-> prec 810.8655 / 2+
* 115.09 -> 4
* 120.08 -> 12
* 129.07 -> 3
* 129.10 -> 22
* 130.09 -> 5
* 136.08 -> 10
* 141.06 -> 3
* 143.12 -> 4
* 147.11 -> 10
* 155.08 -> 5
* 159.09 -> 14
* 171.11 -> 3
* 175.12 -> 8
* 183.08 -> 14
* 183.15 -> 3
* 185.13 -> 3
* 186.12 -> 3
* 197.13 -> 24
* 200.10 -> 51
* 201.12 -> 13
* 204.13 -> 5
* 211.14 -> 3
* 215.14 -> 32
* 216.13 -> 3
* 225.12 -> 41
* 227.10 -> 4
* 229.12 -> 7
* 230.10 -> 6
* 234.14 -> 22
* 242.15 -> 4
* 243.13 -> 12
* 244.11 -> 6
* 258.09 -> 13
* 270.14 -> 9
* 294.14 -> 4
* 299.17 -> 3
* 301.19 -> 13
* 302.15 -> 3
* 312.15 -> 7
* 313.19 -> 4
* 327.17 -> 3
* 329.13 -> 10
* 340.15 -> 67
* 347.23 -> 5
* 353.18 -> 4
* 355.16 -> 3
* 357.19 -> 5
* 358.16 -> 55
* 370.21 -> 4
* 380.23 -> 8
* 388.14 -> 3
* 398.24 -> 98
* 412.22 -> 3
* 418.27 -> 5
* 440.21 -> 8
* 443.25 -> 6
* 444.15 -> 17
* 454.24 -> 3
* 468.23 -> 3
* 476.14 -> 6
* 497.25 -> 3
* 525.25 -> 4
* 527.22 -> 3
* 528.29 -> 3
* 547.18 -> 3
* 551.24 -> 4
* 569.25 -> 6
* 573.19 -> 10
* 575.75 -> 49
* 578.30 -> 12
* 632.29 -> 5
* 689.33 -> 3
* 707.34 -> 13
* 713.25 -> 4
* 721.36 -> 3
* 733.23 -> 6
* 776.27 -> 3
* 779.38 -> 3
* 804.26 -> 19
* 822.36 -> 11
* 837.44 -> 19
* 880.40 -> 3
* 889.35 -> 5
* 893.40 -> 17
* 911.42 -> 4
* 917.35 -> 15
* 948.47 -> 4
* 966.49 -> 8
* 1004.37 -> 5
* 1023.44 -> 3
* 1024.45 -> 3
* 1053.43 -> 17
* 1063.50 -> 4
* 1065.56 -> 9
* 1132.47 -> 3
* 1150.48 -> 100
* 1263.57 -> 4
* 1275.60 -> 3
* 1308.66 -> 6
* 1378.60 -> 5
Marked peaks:
y1 147.11
y2 234.14
y3 347.23
y4 418.27
y5 578.30
y6 707.34
y7 822.36
y8 893.40
y9 1053.43
y9^2+ 527.22
y10 1150.48
y10^2+ 575.75
y11 1263.57
y11^2+ 632.29
y12 1378.60
b2 243.13
b3 358.16
y1-18 129.10
y1-17 130.09
y2-18 216.13
y6-18 689.33
y10-18 1132.47
b2-18 225.12
b3-18 340.15
a2 215.14
int. LP-28 183.15
int. AI 185.13
int. IS 201.12
int. LP 211.14
int. LD 229.12
int. PC(+57.02)-28 230.10
int. PC(+57.02) 258.09
int. PC(+57.02)A 329.13
int. PC(+57.02)AD 444.15
int. C(+57.02)ADE 476.14
int. PC(+57.02)ADE 573.19
int. PC(+57.02)ADEC(+57.02) 733.23
Shortlist: {"ELDLPC(+57.02)ADEC(+57.02)AISK": "99%"}
Modified residues: carbamidomethylation on C6 and carbamidomethylation on C10
Residues the ladder does not order: E1-L2

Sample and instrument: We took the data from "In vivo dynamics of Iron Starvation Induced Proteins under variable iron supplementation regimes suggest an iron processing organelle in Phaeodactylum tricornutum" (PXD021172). The sample comes from Phaeodactylum tricornutum. Sample details: material: cells. The digest was prepared with trypsin. Instrument used: Q Exactive Plus.